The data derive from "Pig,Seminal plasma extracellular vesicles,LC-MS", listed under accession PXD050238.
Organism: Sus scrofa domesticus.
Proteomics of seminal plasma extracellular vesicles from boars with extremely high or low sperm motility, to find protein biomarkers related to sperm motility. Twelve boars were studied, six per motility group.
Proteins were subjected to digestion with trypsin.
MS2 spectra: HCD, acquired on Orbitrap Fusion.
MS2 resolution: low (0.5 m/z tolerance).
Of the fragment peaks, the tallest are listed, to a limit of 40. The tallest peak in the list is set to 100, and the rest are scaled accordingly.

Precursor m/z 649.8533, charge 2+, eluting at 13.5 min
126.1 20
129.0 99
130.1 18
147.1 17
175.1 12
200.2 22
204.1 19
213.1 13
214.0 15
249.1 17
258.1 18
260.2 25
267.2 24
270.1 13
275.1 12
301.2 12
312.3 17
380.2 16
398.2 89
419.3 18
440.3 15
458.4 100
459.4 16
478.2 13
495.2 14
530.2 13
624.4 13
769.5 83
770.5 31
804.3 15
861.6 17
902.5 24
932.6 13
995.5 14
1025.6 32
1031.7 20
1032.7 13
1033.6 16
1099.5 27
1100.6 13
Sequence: AKDSQPVDPTLK - 0.90
Calculated mass: 1297.6878 Da
Precursor mass error: +3.3 ppm
Intensity explained: 46%
From protein: glutathione transferase (LOC100153094, A0A4X1V1P3)
Residues: 274-285
Protein's organism: Sus scrofa
Precursor neutral mass: 1297.692 Da
Stretches of unproven order: A1-K2, D3-Q5, P6-D8, P9-T10
Identified fragments:
129.0: y(1)-H2O
147.1: y(1)
200.2: b(2)
260.2: y(2)
440.3: y(4)-H2O or y(8)-H2O(2+)
458.4: y(4)
459.4: y(4) isotope
530.2: b(5)
769.5: y(7)
770.5: y(7) isotope
1099.5: y(10)
1100.6: y(10) isotope